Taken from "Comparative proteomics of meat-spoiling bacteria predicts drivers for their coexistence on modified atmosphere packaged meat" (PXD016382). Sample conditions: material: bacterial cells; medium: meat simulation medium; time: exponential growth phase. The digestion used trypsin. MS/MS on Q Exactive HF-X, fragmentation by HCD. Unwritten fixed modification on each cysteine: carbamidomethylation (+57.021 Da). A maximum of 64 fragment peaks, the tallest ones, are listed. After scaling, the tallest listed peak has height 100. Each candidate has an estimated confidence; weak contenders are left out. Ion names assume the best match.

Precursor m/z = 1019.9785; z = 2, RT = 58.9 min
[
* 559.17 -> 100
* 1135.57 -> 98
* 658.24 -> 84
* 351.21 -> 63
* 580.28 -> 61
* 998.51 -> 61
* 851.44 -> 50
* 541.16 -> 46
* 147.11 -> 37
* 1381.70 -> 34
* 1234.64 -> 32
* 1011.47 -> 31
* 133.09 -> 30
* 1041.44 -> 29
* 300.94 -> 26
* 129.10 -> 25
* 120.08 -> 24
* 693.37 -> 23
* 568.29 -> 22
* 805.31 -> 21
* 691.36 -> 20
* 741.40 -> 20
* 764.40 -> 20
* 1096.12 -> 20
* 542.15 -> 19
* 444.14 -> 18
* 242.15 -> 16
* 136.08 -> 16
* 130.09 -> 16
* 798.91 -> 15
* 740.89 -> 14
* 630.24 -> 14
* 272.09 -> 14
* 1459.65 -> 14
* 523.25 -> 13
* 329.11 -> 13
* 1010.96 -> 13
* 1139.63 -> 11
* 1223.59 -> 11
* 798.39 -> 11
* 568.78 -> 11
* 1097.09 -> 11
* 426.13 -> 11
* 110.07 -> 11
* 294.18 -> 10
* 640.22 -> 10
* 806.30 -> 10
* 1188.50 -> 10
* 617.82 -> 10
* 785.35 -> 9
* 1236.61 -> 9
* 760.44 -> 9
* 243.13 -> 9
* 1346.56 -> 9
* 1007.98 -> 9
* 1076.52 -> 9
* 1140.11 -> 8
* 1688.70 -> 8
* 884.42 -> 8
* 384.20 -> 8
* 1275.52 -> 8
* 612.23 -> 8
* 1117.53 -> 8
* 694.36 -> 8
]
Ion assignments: 147.11 [y1]; 294.18 [y2]; 351.21 [y3]; 523.25 [y5]; 580.28 [y6]; 693.37 [y7]; 764.40 [y8]; 851.44 [y9]; 998.51 [y10]; 1135.57 [y11]; 568.29 [y11 2+]; 1234.64 [y12]; 617.82 [y12 2+]; 1381.70 [y13]; 691.36 [y13 2+]; 740.89 [y14 2+]; 798.39 [y15 2+]; 884.42 [y17 2+]; 272.09 [b2]; 329.11 [b3]; 444.14 [b4]; 559.17 [b5]; 658.24 [b6]; 805.31 [b7]; 1041.44 [b9]; 1188.50 [b10]; 1275.52 [b11]; 1459.65 [b13]; 129.10 [y1-H2O]; 130.09 [y1-NH3]; 426.13 [b4-H2O]; 541.16 [b5-H2O]; 542.15 [b5-NH3]; 640.22 [b6-H2O]; 1010.96 [p-H2O 2+]; 1011.47 [p-NH3 2+]; 242.15 [int AIG]; 384.20 [int FVH]; 110.07 [immonium H]; 120.08 [immonium F]; 741.40 [y14 2+ iso1]
Candidate: [+27.9949]-ENGDDVFVHFSAIGGDGFK
Chance of being right: 90%
Mods: formylation on the N-terminus | Mass error: +17.5 ppm | Matched intensity: 81% | Backbone bonds with an ion: 16 of 18